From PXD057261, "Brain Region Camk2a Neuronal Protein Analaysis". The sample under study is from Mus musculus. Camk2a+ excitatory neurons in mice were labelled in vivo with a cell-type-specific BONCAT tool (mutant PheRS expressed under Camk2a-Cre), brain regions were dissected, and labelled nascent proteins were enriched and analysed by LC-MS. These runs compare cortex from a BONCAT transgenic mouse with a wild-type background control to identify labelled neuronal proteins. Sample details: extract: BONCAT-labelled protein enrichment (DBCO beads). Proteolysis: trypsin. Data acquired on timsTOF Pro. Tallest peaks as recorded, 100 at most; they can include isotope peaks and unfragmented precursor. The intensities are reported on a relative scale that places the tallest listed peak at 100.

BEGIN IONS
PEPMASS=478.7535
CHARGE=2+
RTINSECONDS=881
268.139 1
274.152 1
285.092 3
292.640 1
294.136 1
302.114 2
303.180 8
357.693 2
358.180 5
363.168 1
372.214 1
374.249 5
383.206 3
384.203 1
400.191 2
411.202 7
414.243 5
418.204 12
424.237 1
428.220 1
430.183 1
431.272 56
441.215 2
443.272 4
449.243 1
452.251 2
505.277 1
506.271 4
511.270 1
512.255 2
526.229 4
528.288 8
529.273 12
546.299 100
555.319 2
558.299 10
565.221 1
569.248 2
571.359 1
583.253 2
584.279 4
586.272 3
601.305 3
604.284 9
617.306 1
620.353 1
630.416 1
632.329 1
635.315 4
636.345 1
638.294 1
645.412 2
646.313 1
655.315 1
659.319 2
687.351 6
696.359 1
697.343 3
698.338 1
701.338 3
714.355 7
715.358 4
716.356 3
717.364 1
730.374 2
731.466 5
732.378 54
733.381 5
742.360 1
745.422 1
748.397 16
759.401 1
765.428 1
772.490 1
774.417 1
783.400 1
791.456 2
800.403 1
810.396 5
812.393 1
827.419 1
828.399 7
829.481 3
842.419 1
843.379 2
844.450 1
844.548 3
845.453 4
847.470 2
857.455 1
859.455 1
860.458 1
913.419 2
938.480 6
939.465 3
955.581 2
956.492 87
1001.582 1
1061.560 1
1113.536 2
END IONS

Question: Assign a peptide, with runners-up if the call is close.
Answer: {"(-17.03)-QLWDGARK": "99%"}

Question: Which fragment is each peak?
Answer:
546.30 → y5+
956.49 → prec+
431.27 → y4+
732.38 → y6+
529.27 → y5-NH3+
528.29 → y5-H2O+
411.20 → b3+
810.40 → b7+
358.18 → y6-NH3++
733.38 → y6+ isotope
374.25 → y3+
414.24 → y4-NH3+
526.23 → b4+
383.21 → a3+
400.19 → DGAR internal
302.11 → WD internal
583.25 → b5+

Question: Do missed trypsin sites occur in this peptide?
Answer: Yes, 1; the enzyme did not cut after R7.

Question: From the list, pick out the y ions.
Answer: y3, y4, y5 and y6.